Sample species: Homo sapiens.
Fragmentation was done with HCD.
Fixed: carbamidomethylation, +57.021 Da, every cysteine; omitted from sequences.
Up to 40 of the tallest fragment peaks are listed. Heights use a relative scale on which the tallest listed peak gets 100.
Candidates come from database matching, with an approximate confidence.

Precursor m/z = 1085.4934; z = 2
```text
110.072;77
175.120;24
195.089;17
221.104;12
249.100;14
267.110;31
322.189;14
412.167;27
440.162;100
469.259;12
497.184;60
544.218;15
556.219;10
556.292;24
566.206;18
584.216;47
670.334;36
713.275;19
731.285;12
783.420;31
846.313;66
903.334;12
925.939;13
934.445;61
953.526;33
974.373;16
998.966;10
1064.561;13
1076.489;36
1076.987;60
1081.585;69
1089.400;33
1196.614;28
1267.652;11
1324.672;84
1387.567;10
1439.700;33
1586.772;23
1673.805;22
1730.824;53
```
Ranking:
1. [+42.0106]-MEHGSFDGADQGLLNSFFR	99%
Calculated monoisotopic mass: 2168.9586 Da; Precursor mass error: +6.3 ppm; Cleavages seen: 17 of 18; Protein match: Glycogenin-2 (GYG2, O15488); Location: 187-205; Measured neutral mass: 2168.972 Da
Annotated peaks: y1+ 175.120; y2+ 322.189; y3+ 469.259; y4+ 556.292; y5+ 670.334; y6+ 783.420; y8+ 953.526; y9+ 1081.585; y10+ 1196.614; y11+ 1267.652; y12+ 1324.672; y13+ 1439.700; y14+ 1586.772; y15+ 1673.805; y16+ 1730.824; y17++ 934.445; y18++ 998.966; b3+ 440.162; b4+ 497.184; b5+ 584.216; b6+ 731.285; b7+ 846.313; b8+ 903.334; b9+ 974.373; b10+ 1089.400; b13+ 1387.567; y9-NH3+ 1064.561; y17-NH3++ 925.939; b5-H2O+ 566.206; b6-H2O+ 713.275; a3+ 412.167; a5+ 556.219; p-H2O++ 1076.489; p-NH3++ 1076.987; internal HG 195.089; internal EH-H2O 249.100; internal EH 267.110; Imm-H 110.072